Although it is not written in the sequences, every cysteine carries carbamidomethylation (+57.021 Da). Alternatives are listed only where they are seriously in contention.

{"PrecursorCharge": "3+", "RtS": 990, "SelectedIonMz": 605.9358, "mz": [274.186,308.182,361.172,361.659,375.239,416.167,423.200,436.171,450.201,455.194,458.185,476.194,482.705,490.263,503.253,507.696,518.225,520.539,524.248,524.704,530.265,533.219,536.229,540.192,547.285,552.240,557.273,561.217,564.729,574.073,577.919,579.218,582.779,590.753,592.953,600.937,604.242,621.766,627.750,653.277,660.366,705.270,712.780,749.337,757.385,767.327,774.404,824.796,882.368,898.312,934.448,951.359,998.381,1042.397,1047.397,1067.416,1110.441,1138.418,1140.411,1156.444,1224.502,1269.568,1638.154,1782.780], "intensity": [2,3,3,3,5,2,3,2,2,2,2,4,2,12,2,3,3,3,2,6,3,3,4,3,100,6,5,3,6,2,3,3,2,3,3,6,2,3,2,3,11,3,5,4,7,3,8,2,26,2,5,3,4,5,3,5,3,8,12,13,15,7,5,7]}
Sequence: VAHDETNDCNIGDTVR
Certainty: 0.99
Elemental formula: C71H114N24O30S; Mass error: +0.1 ppm; Cleavages seen: 11 of 15; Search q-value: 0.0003; From protein: Small ribosomal subunit protein uS17 (rpsQ, A0A1M5L8M4); Location: 48-63; Neutral mass: 1814.786 Da; Peptide ends: one end was not made by the enzyme
Interpreted peaks: 274.186 (y2+); 375.239 (y3+); 490.263 (y4+); 547.285 (y5+); 660.366 (y6+); 774.404 (y7+); 934.448 (y8+); 423.200 (b4+); 552.240 (b5+); 653.277 (b6+); 767.327 (b7+); 882.368 (b8+); 1042.397 (b9+); 1156.444 (b10+); 530.265 (y5-NH3+); 757.385 (y7-NH3+); 1138.418 (b10-H2O+); 712.780 (b13-NH3++); 524.248 (a5+)

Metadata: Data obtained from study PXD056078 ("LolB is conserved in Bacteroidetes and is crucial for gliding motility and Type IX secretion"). The origin of the sample is Flavobacterium johnsoniae. The digest was prepared with trypsin. Data acquired on timsTOF Pro.